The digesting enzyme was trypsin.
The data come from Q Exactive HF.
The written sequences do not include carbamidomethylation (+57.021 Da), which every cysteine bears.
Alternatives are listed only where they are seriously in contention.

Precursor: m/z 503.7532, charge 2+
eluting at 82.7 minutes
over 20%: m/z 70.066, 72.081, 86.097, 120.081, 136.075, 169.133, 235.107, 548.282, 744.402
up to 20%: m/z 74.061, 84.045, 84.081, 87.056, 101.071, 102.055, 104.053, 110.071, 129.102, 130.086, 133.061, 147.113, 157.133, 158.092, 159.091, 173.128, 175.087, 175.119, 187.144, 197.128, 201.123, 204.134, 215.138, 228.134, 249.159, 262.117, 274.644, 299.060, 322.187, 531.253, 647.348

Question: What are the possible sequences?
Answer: DFPVPEFR [0.99]

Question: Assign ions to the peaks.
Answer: 70.066 [imm. P]; 72.081 [imm. V]; 84.045 [imm. E-H2O]; 102.055 [imm. E]; 120.081 [imm. F]; 158.092 [y1-NH3]; 169.133 [internal PV-CO]; 175.119 [y1]; 197.128 [internal PV]; 235.107 [a2]; 274.644 [y4++]; 322.187 [y2]; 531.253 [y4-NH3]; 548.282 [y4]; 647.348 [y5]; 744.402 [y6]

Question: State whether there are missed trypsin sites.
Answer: Zero.

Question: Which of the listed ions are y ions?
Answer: y1, y2, y4, y5 and y6.

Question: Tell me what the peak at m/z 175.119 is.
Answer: Ion y1 is the peak at m/z 175.119: the last residue (R), charge 1+.